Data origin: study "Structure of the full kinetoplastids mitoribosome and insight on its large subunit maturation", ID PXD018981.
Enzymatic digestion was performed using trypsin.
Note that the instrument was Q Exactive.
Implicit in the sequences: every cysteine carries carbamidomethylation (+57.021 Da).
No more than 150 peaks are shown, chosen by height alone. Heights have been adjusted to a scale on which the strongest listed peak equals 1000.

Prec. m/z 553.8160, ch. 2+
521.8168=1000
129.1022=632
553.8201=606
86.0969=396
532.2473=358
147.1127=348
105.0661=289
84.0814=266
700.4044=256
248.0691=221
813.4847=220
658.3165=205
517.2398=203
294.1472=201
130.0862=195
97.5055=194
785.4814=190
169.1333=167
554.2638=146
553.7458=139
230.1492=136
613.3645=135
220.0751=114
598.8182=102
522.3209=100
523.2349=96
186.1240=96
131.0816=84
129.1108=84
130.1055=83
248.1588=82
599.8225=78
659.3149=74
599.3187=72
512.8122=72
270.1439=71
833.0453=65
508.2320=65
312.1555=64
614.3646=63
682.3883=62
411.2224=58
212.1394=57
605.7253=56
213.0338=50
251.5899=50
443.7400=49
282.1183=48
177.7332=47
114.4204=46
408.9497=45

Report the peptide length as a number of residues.
Residue count: 9.

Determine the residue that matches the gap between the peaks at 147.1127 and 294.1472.
Observed difference: 147.0345. Matching residue: methionine (M) with oxidation. Residue mass: 147.0354.

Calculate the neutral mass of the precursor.
Computed: 1105.617 Da. Method: (m/z − 1.00728) × 2.

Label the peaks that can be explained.
y(1) +K = 147.1127, y(2) +M(ox) = 294.1472, y(5)++ +ESI = 312.1555, b(5) = 613.3645, b(6) +S = 700.4044, b(7) +I = 813.4847, y(1)-H2O = 129.1022, y(1)-NH3 = 130.0862, y(2)-CH4SO = 230.1492, b(6)-H2O = 682.3883, a(1) = 129.1108, a(7) = 785.4814, parent-CH4SO++ = 521.8168, imm K-NH3 = 84.0814, imm L/I = 86.0969, y(1)-H2O isotope = 130.1055, parent-CH4SO++ isotope = 522.3209, b(5) isotope = 614.3646

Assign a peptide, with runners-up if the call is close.
RTIIESIM(ox)K
Confidence: 99%

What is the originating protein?
Pyruvate dehydrogenase E1 component subunit beta (C3747_20g79, A0A2V2XA32, Trypanosoma cruzi), residues 266 to 274 (not unique: other genes encoding it, 2).

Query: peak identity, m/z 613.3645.
Assignment for m/z 613.3645: b(5), i.e. the first 5 residues (RTIIE), charge 1+.

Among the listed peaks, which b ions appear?
b5, b6 and b7.

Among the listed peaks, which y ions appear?
y1, y2 and y5.